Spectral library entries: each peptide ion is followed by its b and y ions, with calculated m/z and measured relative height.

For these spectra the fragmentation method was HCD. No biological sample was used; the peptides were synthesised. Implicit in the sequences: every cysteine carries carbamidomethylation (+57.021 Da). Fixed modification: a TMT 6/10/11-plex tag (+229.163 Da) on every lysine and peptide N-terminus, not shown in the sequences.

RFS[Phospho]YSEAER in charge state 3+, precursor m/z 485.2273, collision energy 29
175.119 899 y1
193.639 280 b1(2+)
267.173 120 b2(2+)
296.140 40 y5(2+)
304.162 60 y2
350.673 260 b3(2+)
375.199 539 y3
386.271 50 b1
475.720 50 b5(2+)
504.241 440 y4
533.340 140 b2
540.242 120 b6(2+)
575.760 70 b7(2+)
591.273 999 y5
640.281 130 b8(2+)
754.337 400 y6

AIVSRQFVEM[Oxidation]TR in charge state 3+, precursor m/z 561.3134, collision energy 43
175.119 999 y1
276.167 290 y2
301.207 669 b1
378.750 310 b5(2+)
414.291 939 b2
442.779 170 b6(2+)
513.360 589 b3
516.314 290 b7(2+)
565.848 190 b8(2+)
600.392 200 b4
630.369 240 b9(2+)
756.493 40 b5
1259.731 20 b9

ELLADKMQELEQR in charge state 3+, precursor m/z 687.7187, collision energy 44
175.119 709 y1
303.178 999 y2
359.213 859 b1
432.220 80 y3
472.297 529 b2
545.304 270 y4
564.855 380 b6(2+)
585.381 330 b3
630.375 200 b7(2+)
645.856 430 y8(2+)
656.418 160 b4
674.347 70 y5
694.405 200 b8(2+)
703.369 40 y9(2+)
738.888 80 y10(2+)
758.926 380 b9(2+)
771.445 420 b5
795.430 60 y11(2+)
802.405 110 y6
815.468 110 b10(2+)
851.972 70 y12(2+)
879.989 70 b11(2+)
933.446 90 y7
944.018 80 b12(2+)
1290.704 20 y8
1476.768 20 y10

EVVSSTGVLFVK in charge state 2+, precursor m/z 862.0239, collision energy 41
359.213 999 b1
376.276 539 y1
458.281 689 b2
475.344 240 y2
557.350 380 b3
622.413 230 y3
644.382 240 b4
731.414 140 b5
735.497 150 y4
832.461 80 b6
834.565 30 y5
889.483 360 b7
891.586 60 y6
988.551 280 b8
992.634 40 y7
1079.666 30 y8
1101.635 130 b9
1166.698 50 y9
1248.704 50 b10
1265.767 20 y10

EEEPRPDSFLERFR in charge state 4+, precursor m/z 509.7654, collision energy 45
175.119 629 y1
239.648 230 y3(2+)
304.169 70 y4(2+)
322.187 340 y2
359.213 599 b1
360.711 50 y5(2+)
434.245 50 y6(2+)
435.730 100 b5(2+)
441.570 20 y10(3+)
473.921 280 y11(3+)
477.761 659 y7(2+)
484.256 30 b6(2+)
488.255 999 b2
516.935 10 y12(3+)
535.275 210 y8(2+)
541.769 689 b7(2+)
559.950 10 y13(3+)
572.291 130 b12(3+)
583.801 410 y9(2+)
585.285 160 b8(2+)
607.331 40 y4
617.298 779 b3
621.314 10 b13(3+)
658.820 30 b9(2+)
710.378 20 y11(2+)
714.351 30 b4
715.362 30 b10(2+)
720.415 40 y5
779.883 10 b11(2+)
954.516 40 y7
1069.542 20 y8
1082.532 10 b7
1166.595 20 y9